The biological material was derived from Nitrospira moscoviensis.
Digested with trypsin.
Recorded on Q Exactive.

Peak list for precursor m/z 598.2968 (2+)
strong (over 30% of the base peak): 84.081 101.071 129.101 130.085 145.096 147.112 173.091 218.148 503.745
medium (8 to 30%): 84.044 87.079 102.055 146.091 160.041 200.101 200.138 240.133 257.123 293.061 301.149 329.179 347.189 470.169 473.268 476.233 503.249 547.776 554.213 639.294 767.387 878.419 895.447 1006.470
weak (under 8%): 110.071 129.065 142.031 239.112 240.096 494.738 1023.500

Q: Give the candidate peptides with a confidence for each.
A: TAQQKYEEAK (confidence 0.99)

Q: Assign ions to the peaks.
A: 147.112 is y_1 | 218.148 is y_2 | 347.189 is y_3 | 476.233 is y_4 | 639.294 is y_5 | 767.387 is y_6 | 895.447 is y_7 | 1023.500 is y_8 | 547.776 is y_9 2+ | 173.091 is b_2 | 301.149 is b_3 | 129.101 is y_1-H2O | 130.085 is y_1-NH3 | 200.138 is y_2-H2O | 329.179 is y_3-H2O | 878.419 is y_7-NH3 | 1006.470 is y_8-NH3 | 503.249 is y_8-H2O 2+ | 503.745 is y_8-NH3 2+ | 145.096 is a_2 | 200.101 is internal-AQ | 257.123 is internal-QQ | 84.044 is imm. E-H2O | 84.081 is imm. K-NH3 | 101.071 is imm. Q | 102.055 is imm. E

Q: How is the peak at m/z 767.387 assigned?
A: That's y_6 at m/z 767.387, in other words the last 6 residues (KYEEAK), charge 1+.

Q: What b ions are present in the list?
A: b2 and b3.

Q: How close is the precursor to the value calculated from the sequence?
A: Calculated m/z 598.3013 implies an error of -7.5 ppm.